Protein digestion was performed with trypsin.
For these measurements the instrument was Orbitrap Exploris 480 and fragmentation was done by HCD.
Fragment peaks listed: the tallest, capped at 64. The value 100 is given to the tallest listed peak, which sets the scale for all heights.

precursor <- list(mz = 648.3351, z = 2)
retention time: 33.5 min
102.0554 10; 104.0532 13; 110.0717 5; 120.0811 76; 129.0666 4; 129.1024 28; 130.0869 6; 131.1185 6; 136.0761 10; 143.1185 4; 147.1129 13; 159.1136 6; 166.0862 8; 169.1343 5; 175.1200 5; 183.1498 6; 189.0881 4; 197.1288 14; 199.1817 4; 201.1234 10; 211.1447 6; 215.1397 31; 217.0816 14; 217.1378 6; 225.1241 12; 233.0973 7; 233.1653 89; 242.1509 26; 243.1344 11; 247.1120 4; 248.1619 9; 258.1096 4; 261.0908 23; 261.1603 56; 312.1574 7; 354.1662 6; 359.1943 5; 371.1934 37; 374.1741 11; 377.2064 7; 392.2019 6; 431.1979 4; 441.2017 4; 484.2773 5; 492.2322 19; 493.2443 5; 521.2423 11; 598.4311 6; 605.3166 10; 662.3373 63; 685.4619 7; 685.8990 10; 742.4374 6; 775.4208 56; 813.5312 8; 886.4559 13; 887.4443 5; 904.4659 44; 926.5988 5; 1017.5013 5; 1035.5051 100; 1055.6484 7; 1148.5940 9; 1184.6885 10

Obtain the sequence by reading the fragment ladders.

At charge 2+, a precursor m/z of 648.3351 gives a neutral mass of 1294.656 Da.

y series, read from the C-terminus, starting from water plus a proton (19.018):
y1 147.1129: +128.0951 = K
y2 248.1619: +101.0490 = T
y3 377.2064: +129.0445 = E
y4 492.2322: +115.0258 = D
y5 605.3166: +113.0844 = L/I
y6 662.3373: +57.0207 = G
y7 775.4208: +113.0835 = L/I
y8 904.4659: +129.0451 = E
y9 1035.5051: +131.0392 = M
y10 1148.5940: +113.0889 = L/I
From the last y ion to the whole peptide (MH+): 147.07 = F

b series, N-terminal residue first, counted from a proton (1.007):
b2 261.1603: +260.1530 = tentatively F + L/I, order unknown
b3 392.2019: +131.0416 = M
b4 521.2423: +129.0404 = E

The peptide that matches is FLMEIGIDETK, with a calculated mass of 1294.648 Da. Note that the steps do not separate L from I.

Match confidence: 0.99
Marked peaks: 102.0554 -> imm. E; 104.0532 -> imm. M; 120.0811 -> imm. F; 129.1024 -> y(1)-H2O; 130.0869 -> y(1)-NH3; 147.1129 -> y(1); 215.1397 -> int(EI-CO); 225.1241 -> int(EI-H2O); 233.0973 -> int(ME-CO); 233.1653 -> a(2); 243.1344 -> int(EI); 248.1619 -> y(2); 261.0908 -> int(ME); 261.1603 -> b(2); 359.1943 -> y(3)-H2O; 374.1741 -> int(LME); 377.2064 -> y(3); 392.2019 -> b(3); 431.1979 -> int(MEIG); 492.2322 -> y(4); 521.2423 -> b(4); 605.3166 -> y(5); 662.3373 -> y(6); 775.4208 -> y(7); 886.4559 -> y(8)-H2O; 887.4443 -> y(8)-NH3; 904.4659 -> y(8); 1017.5013 -> y(9)-H2O; 1035.5051 -> y(9); 1148.5940 -> y(10)